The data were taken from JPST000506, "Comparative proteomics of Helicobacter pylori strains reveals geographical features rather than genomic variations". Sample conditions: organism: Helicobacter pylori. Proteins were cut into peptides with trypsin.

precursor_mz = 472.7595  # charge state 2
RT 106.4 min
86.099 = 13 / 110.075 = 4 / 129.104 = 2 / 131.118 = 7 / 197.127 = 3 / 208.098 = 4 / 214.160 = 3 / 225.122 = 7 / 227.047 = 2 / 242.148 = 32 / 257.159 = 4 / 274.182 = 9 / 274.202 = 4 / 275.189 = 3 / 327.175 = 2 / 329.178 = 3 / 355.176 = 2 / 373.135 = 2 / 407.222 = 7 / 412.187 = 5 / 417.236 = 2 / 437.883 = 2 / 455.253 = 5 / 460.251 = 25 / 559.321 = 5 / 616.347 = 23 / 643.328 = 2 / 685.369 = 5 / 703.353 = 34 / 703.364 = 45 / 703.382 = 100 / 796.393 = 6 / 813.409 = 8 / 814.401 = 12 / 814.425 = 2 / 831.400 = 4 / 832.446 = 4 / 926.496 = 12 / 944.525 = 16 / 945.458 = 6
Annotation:
y2+: 274.182
y4+: 460.251
y5+: 559.321
y6+: 616.347
y7+: 703.382
b2+: 242.148
b3+: 329.178
y2-NH3+: 257.159
y7-H2O+: 685.369
y8-H2O+: 813.409
y8-NH3+: 814.401
y8-H2O++: 407.222
b2-NH3+: 225.122
imm. L/I: 86.099
Proposed peptides: {"LQSGVGEVR": 0.99}
Modifications: none | Explained intensity: 57% | Cleavages seen: 5 of 8 | Specificity: one end was not made by the enzyme | Residues the ladder does not order: L1-Q2, G6-E7, V8-R9